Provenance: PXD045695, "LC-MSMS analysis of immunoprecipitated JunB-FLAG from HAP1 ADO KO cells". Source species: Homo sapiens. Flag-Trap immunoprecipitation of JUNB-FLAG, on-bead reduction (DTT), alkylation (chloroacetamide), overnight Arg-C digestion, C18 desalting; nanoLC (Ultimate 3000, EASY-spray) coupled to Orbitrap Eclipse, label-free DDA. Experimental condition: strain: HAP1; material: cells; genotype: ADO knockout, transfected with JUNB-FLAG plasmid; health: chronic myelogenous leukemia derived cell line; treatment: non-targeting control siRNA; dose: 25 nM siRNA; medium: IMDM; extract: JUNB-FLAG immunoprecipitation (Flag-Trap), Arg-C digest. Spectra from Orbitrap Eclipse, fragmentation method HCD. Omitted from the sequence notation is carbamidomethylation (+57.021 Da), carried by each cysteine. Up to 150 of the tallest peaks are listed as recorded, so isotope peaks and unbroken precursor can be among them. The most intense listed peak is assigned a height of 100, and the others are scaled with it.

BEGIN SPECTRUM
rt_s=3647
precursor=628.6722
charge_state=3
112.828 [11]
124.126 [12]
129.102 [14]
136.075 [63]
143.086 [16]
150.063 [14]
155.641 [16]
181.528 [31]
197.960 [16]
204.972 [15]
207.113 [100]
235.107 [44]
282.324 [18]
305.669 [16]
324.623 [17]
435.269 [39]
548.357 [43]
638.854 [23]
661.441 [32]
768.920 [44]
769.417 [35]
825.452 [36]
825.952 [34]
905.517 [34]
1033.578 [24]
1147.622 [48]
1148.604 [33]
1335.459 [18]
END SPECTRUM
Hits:
#1 AYINFKNQEDIILFR (99%)
Calculated monoisotopic mass: 1882.9941 Da
Precursor mass error: +0.3 ppm
Explained intensity: 68%
Protein: Regulator of nonsense transcripts 3B (UPF3B, Q9BZI7)
Residues: 97-111
Measured neutral mass: 1882.995 Da
Peaks accounted for: 136.08 (immonium Y); 207.11 (a2); 235.11 (b2); 435.27 (y3); 548.36 (y4); 661.44 (y5); 768.92 (y12++); 769.42 (y12++ 13C); 825.45 (y13++); 825.95 (y13++ 13C); 905.52 (y7); 1033.58 (y8); 1147.62 (y9)